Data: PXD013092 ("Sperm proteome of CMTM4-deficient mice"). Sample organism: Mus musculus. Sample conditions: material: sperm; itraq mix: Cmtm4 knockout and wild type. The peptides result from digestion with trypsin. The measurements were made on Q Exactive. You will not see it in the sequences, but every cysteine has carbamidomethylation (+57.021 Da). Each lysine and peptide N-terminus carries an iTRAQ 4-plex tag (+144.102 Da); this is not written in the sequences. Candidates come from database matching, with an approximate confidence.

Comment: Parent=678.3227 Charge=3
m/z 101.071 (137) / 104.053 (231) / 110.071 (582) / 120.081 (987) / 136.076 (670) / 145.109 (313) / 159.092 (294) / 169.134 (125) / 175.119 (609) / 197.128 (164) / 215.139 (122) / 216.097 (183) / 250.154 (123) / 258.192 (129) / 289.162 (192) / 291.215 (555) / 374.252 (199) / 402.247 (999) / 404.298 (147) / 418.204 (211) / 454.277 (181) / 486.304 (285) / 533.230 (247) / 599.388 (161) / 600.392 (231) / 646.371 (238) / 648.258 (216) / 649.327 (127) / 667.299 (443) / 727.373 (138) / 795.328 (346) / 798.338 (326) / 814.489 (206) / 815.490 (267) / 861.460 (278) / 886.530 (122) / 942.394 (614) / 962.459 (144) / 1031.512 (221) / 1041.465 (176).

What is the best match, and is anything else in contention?
1) TGVPFSQMVFFDDENR [very high, 99%]

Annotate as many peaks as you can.
* 175.12 = y1
* 289.16 = y2
* 418.20 = y3
* 533.23 = y4
* 648.26 = y5
* 795.33 = y6
* 942.39 = y7
* 1041.47 = y8
* 402.25 = b3
* 646.37 = b5
* 861.46 = b7
* 374.25 = a3
* 169.13 = int VP-CO
* 197.13 = int VP
* 216.10 = int SQ
* 101.07 = imm(Q)
* 104.05 = imm(M)
* 120.08 = imm(F)
* 145.11 = cleaved tag

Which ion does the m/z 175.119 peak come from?
m/z: 175.119 | Ion: y1 | Description: the last residue (R), charge 1+

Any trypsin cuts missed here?
No missed cleavages.